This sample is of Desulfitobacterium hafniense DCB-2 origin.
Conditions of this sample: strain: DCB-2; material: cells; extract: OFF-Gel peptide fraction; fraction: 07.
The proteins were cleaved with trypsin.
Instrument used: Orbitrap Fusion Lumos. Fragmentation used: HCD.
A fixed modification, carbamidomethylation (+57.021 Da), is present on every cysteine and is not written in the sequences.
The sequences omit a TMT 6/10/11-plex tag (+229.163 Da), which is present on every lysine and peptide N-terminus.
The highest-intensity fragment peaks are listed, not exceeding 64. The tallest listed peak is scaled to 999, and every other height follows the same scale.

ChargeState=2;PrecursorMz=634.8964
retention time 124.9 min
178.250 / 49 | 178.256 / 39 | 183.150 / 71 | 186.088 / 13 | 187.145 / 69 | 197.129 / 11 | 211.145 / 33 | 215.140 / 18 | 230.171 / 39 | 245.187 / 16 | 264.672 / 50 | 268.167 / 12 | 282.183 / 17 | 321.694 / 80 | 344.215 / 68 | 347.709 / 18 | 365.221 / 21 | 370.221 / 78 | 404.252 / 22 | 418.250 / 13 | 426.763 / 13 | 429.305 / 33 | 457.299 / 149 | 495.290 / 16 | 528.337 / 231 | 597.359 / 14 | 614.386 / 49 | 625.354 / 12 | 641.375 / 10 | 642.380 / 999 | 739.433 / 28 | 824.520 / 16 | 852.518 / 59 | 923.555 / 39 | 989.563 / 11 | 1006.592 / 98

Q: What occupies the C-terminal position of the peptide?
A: Leucine or isoleucine, L/I.

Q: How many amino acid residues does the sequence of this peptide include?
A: 10 residues.

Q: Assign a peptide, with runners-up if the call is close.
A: NLANPLATIL (99%)

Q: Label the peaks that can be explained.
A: int PL-CO = 183.150; int AN = 186.088; int TI-CO = 187.145; int TI-H2O = 197.129; int PL = 211.145; int TI = 215.140; whole tag = 230.171; y2 = 245.187; int PLA = 282.183; b1 = 344.215; a2 = 429.305; b2 = 457.299; b3 = 528.337; a4 = 614.386; b4-NH3 = 625.354; b4 = 642.380; b5 = 739.433; a6 = 824.520; b6 = 852.518; b7 = 923.555; b8-H2O = 1006.592

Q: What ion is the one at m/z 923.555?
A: m/z 923.555 is identified as b7, representing the first 7 residues (NLANPLA), charge 1+.

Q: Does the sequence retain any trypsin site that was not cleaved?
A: There are none.

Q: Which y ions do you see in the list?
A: y2.